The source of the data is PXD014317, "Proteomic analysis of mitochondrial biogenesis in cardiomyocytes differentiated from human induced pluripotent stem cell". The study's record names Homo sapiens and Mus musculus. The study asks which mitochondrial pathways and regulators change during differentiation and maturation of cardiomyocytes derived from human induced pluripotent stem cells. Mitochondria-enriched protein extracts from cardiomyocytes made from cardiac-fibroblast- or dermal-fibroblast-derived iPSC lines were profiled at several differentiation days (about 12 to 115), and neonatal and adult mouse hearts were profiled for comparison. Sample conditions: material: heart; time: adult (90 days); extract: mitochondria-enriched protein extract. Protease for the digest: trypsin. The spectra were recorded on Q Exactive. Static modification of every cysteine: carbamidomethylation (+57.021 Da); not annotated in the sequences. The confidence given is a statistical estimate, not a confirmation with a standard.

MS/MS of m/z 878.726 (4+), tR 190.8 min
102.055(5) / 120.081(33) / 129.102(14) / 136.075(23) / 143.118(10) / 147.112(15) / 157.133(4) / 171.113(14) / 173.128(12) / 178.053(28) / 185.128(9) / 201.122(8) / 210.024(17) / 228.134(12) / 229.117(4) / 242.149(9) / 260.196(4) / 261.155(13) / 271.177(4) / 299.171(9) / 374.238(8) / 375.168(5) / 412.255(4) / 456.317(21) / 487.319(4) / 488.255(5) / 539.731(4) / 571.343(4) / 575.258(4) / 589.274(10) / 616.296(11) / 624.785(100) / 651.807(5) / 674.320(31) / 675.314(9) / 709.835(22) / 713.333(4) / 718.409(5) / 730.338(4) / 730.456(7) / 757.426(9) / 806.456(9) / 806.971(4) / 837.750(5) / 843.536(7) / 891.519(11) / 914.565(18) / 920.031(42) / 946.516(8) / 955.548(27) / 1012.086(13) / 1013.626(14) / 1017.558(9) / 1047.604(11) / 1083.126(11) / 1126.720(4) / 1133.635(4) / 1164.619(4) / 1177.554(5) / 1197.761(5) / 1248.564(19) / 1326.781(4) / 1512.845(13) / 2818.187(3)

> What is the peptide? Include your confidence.
VAGM[+15.9949]LQNFEGNAVAAIAGGLVDAEALVALKDLLNK
Probability: 99%

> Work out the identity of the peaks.
ion	m/z
immonium E	102.055
immonium F	120.081
y(1)-H2O	129.102
a(2)	143.118
y(1)	147.112
int(AI-CO)	157.133
b(2)	171.113
int(AI)	185.128
b(3)	228.134
int(DL)	229.117
int(LQ)	242.149
y(2)	261.155
int(IAGG)	299.171
y(3)	374.238
b(4)	375.168
y(4)	487.319
b(5)	488.255
b(7)-NH3	713.333
y(6)	730.456
y(15)++	806.456
y(7)	843.536
y(17)++	891.519
y(8)	914.565
y(18)++	920.031
y(19)++	955.548
y(20)++	1012.086
y(9)	1013.626
y(21)++	1047.604
y(22)++	1083.126
y(10)	1126.720
y(11)	1197.761
b(12)	1248.564
y(12)	1326.781
y(14)	1512.845
Further peaks fit a co-eluting peptide: TVGMVAGDEESYEVFADLFDPVIK, charge 3, m/z 877.76; its peaks: b(2) 201.122, y(2) 260.196, y(4) 456.317, y(5) 571.343, y(6) 718.409, y(8) 946.516, y(9) 1017.558